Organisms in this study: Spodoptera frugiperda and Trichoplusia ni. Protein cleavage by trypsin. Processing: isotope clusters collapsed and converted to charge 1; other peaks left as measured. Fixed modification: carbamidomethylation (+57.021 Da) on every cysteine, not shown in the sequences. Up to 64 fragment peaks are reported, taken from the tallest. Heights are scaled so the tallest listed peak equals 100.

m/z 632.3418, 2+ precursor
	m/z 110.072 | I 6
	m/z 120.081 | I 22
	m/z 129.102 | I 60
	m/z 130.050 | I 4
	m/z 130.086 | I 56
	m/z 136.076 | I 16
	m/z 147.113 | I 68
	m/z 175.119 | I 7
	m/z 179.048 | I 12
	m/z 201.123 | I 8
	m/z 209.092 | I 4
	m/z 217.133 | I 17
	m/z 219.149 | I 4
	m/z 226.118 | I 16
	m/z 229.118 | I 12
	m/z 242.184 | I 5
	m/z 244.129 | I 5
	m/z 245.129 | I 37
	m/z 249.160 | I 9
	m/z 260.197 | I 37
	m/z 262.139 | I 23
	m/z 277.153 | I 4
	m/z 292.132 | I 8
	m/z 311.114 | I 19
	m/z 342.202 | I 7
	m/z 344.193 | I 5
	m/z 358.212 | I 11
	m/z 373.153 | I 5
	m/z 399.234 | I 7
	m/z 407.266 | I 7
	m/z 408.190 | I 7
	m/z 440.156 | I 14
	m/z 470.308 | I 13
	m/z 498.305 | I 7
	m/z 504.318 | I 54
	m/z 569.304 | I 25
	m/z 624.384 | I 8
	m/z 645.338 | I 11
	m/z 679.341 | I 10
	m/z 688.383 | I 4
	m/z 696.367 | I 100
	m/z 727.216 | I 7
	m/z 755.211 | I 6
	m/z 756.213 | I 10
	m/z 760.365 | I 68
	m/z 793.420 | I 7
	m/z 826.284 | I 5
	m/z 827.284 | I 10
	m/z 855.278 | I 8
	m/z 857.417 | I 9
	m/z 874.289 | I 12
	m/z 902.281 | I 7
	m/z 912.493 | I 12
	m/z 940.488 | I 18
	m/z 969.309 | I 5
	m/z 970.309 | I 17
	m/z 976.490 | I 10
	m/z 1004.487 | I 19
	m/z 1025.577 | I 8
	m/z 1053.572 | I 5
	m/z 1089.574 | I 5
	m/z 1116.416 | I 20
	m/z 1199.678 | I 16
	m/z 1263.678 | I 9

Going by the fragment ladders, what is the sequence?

The neutral mass calculated from the precursor m/z 632.3418 and charge 2+ is 1262.669 Da.

Here is the y series, read from the C-terminus and starting from water plus a proton (19.018):
y1 147.113: +128.095 = K
y2 260.197: +113.084 = L/I
y3 407.266: +147.069 = F
y4 504.318: +97.052 = P
Subtracting the last y ion from MH+: 759.36 = an unresolved gap

b series, read from the N-terminus, starting from a proton (1.007):
b 399.234: +398.227 = an unresolved gap
b 498.305: +99.071 = V
b 645.338: +147.033 = M(+15.99)
b 760.365: +115.027 = D
b 857.417: +97.052 = P
b 1004.487: +147.070 = F
The whole peptide (MH+ - H2O) lies 241.18 above the last b ion, matching a gap that may be K + L/I (this step gives no order)

Partial sequence: [gap 398.227]VM(+15.99)DPFLK. Any L could be I.

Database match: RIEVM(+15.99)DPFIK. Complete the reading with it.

398.227 = RIE (calculated 398.228)
The peptide's calculated mass is 1262.669 Da.

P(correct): 99%
Annotated peaks:
immonium F	120.081
y1-H2O	129.102
y1-NH3	130.086
y1	147.113
y2-H2O	242.184
y2	260.197
int IEV	342.202
int PFI	358.212
b3	399.234
y3	407.266
a4	470.308
b4	498.305
y4	504.318
b5	645.338
b6-CH4SO	696.367
b6	760.365
b7-CH4SO	793.420
b7	857.417
b8-CH4SO	940.488
a8	976.490
b8	1004.487
b9-CH4SO	1053.572
y9-H2O	1089.574
precursor	1263.678